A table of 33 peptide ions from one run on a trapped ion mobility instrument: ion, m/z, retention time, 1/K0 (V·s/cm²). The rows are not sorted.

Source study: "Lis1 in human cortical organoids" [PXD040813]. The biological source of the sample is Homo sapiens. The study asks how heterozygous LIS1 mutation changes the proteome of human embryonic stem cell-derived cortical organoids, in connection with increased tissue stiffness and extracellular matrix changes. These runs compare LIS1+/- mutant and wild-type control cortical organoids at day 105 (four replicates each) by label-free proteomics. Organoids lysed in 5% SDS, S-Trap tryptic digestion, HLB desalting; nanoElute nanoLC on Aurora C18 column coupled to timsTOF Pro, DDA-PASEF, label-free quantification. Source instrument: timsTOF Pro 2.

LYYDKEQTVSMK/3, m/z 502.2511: 25.6 min, 1/K0 0.788
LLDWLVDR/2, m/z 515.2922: 65.7 min, 1/K0 0.831
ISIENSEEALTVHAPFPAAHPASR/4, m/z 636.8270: 53.4 min, 1/K0 0.916
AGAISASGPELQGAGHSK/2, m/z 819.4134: 19.1 min, 1/K0 1.056
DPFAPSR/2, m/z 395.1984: 16.1 min, 1/K0 0.727
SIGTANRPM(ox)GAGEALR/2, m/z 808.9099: 17.3 min, 1/K0 1.012
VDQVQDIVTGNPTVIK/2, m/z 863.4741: 52.3 min, 1/K0 1.048
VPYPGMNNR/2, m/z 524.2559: 20.4 min, 1/K0 0.817
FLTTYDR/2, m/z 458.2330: 24.7 min, 1/K0 0.792
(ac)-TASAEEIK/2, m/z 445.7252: 6.7 min, 1/K0 0.755
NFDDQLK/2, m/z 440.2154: 20.1 min, 1/K0 0.756
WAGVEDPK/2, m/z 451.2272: 20.6 min, 1/K0 0.783
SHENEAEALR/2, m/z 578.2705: 7.2 min, 1/K0 0.862
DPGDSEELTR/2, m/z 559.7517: 15.8 min, 1/K0 0.841
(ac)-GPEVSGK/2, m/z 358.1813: 5.5 min, 1/K0 0.663
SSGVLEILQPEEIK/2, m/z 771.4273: 64.2 min, 1/K0 0.979
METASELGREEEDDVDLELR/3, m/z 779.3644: 53.2 min, 1/K0 0.970
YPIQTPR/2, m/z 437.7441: 20.3 min, 1/K0 0.803
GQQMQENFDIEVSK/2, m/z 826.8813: 43.3 min, 1/K0 1.015
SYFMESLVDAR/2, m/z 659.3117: 58.9 min, 1/K0 0.934
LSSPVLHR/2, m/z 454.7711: 14.8 min, 1/K0 0.792
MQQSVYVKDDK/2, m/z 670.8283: 10.5 min, 1/K0 0.947
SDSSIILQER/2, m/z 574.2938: 30.0 min, 1/K0 0.861
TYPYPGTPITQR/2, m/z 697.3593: 37.3 min, 1/K0 0.951
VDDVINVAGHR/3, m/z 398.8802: 23.6 min, 1/K0 0.701
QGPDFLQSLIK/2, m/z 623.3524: 67.1 min, 1/K0 0.889
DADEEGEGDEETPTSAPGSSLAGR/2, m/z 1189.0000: 34.5 min, 1/K0 1.197
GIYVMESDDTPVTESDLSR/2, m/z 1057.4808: 55.2 min, 1/K0 1.177
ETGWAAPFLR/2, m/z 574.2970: 58.2 min, 1/K0 0.851
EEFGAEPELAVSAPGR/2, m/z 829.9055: 50.2 min, 1/K0 1.008
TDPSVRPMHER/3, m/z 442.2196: 7.1 min, 1/K0 0.717
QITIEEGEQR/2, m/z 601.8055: 19.7 min, 1/K0 0.887
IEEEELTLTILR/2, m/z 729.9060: 65.7 min, 1/K0 0.964